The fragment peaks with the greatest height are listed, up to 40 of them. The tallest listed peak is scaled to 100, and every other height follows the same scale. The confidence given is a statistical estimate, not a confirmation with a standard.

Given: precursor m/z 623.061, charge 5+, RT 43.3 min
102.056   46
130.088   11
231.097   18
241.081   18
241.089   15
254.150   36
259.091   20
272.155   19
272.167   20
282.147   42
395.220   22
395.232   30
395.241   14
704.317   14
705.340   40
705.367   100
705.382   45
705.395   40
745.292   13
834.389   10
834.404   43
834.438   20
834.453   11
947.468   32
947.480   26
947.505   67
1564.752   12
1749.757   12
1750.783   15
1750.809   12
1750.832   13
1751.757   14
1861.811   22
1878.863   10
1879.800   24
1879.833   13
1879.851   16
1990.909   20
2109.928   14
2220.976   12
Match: unknown

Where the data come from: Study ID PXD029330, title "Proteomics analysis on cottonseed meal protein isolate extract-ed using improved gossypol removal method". The sample comes from Gossypium hirsutum. Alkaline protein extraction and acid precipitation, then 0.34 M phosphoric acid in 95% ethanol gossypol removal. Filter-based trypsin digestion. Nano-LC C18, 75 min gradient, TripleTOF 6600 data-dependent acquisition, top 30 precursors. Conditions of this sample: material: cottonseed meal protein isolate; treatment: gossypol removal (phosphoric acid in ethanol). Protease for the digest: trypsin. Spectrometer: TripleTOF 6600.